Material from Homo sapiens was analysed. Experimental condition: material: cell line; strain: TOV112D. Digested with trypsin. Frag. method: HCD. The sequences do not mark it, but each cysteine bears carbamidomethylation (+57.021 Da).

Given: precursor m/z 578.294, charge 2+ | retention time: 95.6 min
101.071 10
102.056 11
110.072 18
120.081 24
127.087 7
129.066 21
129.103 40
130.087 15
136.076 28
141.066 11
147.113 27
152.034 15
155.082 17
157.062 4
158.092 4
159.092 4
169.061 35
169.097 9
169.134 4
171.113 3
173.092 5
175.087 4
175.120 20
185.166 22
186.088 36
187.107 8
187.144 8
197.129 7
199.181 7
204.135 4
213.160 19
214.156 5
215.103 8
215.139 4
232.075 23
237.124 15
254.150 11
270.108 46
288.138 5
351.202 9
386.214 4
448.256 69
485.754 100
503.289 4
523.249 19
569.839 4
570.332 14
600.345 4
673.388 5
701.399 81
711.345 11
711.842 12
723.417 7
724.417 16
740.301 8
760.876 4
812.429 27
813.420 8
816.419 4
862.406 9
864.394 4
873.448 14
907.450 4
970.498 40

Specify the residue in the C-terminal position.
K (lysine).

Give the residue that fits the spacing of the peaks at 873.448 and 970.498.
The interval measures 97.050 and matches proline (P), residue mass 97.053.

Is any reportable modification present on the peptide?
Negative.

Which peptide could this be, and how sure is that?
GQPGDPGVPGFK [almost certain, 99%]

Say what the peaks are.
y10 2+ 485.754
y7 701.399
y4 448.256
int PGD 270.108
y1-H2O 129.103
y10 970.498
b2 186.088
b2-NH3 169.061
y1 147.113
imm(F) 120.081
int PGDPGV 523.249
int PG 155.082
y1-NH3 130.087
y9 873.448
int PGV 254.150
imm(Q) 101.071
y3 351.202
b10 862.406
int VP 197.129
int PG-CO 127.087
y8 816.419
a2 158.092
int VP-CO 169.134

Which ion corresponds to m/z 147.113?
At m/z 147.113 the ion is y1, which denotes the last residue (K), charge 1+.

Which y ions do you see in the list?
y1, y3, y4, y7, y8, y9 and y10.